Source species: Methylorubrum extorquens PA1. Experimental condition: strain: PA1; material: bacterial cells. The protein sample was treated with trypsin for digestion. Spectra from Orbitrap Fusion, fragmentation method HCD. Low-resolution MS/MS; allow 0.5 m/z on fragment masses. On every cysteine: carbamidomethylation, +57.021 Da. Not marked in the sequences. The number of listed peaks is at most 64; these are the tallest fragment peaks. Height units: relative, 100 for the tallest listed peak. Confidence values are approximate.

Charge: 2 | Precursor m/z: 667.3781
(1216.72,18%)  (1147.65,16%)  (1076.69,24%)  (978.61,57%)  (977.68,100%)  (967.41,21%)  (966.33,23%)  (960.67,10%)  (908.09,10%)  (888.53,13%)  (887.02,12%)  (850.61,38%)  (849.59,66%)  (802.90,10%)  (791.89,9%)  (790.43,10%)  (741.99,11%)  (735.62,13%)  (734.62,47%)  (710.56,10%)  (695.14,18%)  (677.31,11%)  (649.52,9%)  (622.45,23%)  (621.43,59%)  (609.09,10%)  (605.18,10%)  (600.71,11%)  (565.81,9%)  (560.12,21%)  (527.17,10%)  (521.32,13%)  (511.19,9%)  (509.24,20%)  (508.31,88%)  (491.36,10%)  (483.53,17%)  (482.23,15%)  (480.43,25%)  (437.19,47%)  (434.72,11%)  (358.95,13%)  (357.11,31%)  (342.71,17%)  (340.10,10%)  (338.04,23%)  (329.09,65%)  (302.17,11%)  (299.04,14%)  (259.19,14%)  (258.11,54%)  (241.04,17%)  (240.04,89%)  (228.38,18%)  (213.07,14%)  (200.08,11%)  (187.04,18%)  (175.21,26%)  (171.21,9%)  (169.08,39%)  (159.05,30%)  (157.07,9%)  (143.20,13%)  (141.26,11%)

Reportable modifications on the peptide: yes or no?
None to report.

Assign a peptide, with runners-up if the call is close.
VSAVQDLIAVYR (firm, 99%)

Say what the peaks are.
y1 at 175.21, y2 at 338.04, y3 at 437.19, y4 at 508.31, y5 at 621.43, y6 at 734.62, y7 at 849.59, y8 at 977.68, y9 at 1076.69, y10 at 1147.65, b2 at 187.04, b3 at 258.11, b4 at 357.11, y1-H2O at 157.07, y4-NH3 at 491.36, y11-H2O at 1216.72, b2-H2O at 169.08, b3-H2O at 240.04, a2 at 159.05, y4 isotope at 509.24, y5 isotope at 622.45, y6 isotope at 735.62, y7 isotope at 850.61, y8 isotope at 978.61

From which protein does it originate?
4-hydroxy-3-methylbut-2-en-1-yl diphosphate synthase (flavodoxin) (ispG, A0A2N9AUL0), residues 236 to 247.

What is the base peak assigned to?
Ion y8 is the peak at m/z 977.68: the last 8 residues (QDLIAVYR), charge 1+.

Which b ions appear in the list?
b2, b3 and b4.

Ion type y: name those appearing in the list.
y1, y2, y3, y4, y5, y6, y7, y8, y9 and y10.